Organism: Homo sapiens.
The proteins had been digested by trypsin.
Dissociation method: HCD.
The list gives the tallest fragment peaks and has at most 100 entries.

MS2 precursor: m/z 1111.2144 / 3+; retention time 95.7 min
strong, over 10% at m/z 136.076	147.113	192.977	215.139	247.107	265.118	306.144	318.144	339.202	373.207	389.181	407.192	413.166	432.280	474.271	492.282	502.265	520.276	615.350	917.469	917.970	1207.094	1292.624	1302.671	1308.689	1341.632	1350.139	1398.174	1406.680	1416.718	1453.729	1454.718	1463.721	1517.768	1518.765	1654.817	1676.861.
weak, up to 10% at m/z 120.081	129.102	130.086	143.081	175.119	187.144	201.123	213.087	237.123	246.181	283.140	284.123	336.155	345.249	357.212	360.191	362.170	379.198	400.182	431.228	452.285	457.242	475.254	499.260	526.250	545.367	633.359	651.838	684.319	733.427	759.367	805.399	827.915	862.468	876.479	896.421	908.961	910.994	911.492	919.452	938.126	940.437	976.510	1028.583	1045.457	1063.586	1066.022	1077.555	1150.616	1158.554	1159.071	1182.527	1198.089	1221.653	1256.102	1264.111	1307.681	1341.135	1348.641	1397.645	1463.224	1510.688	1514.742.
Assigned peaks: y1 +K at 147.11, y2 +V at 246.18, y3 +V at 345.25, y4 +S at 432.28, y5 +L at 545.37, y7 +GM at 733.43, y8 +E at 862.47, y9 +N at 976.51, y10 +T at 1077.56, y12 +PQ at 1302.67, y12^2 at 651.84, y13 +N at 1416.72, y14 +T at 1517.77, y15 +H at 1654.82, y15^2 at 827.92, y19^2 at 1066.02, y22^2 +PGQ at 1207.09, y23^2 +N at 1264.11, y24^2 +G at 1292.62, y25^2 +N[+0.9840] at 1350.14, y26^2 +I at 1406.68, y27^2 +I at 1463.22, b2 +AA at 143.08, b3 +Y at 306.14, b4 +T at 407.19, b5 +I at 520.28, b6 +I at 633.36, b9 +N[+0.9840]GN at 919.45, y1-H2O at 129.10, y1-NH3 at 130.09, y22-H2O^2 at 1198.09, y25-H2O^2 at 1341.14, y25-NH3^2 at 1341.63, y26-NH3^2 at 1398.17, y27-NH3^2 at 1454.72, b4-H2O at 389.18, b5-H2O at 502.27, b6-H2O at 615.35, a4 at 379.20, a5 at 492.28, internal-TI-CO at 187.14, internal-LS at 201.12, internal-TI at 215.14, internal-YT-CO at 237.12, internal-YT-H2O at 247.11, internal-YT at 265.12, internal-PGQ at 283.14, internal-AYT-H2O at 318.14, internal-AYT at 336.16, internal-IN[+0.9840]GN at 400.18, imm F at 120.08, imm Y at 136.08, y27^2 iso1 at 1463.72, y14 iso1 at 1518.77
Sequence: AAYTIIN[+0.9840]GNPGQSFEIHTNPQTNEGMLSVVK, confident, 99%
Precursor error: +0.7 ppm; Backbone bonds with an ion: 22 of 30; Species: Homo sapiens; Stretches of unproven order: P10-Q12, S13-I16, P20-Q21, G25-M26